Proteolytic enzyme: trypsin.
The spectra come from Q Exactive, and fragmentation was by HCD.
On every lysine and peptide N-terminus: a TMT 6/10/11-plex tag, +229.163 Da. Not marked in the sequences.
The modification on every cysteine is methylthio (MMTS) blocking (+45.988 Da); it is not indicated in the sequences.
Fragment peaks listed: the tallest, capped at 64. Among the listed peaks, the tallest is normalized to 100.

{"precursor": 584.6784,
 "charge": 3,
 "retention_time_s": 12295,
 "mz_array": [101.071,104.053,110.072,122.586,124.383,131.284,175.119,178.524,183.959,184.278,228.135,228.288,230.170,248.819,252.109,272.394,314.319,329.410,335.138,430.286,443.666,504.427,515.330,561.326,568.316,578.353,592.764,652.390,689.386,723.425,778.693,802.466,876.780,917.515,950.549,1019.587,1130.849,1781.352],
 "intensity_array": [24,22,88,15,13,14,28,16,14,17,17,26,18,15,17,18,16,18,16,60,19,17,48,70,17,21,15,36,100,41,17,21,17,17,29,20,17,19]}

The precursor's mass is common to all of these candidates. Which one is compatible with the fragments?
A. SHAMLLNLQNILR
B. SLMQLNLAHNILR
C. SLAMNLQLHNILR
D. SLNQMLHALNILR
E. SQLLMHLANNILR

B, i.e. SLMQLNLAHNILR. Matched b and y ion counts: 2 for A, 9 for B, 4 for C, 3 for D and 4 for E.

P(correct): 99%
Fragment annotation: 689.39 (b_4) | 110.07 (imm H) | 561.33 (b_3) | 430.29 (b_2) | 515.33 (y_4) | 723.43 (y_6) | 652.39 (y_5) | 950.55 (y_8) | 175.12 (y_1) | 101.07 (imm Q) | 104.05 (imm M) | 802.47 (b_5) | 230.17 (tag ion) | 252.11 (int HN) | 228.14 (int LN)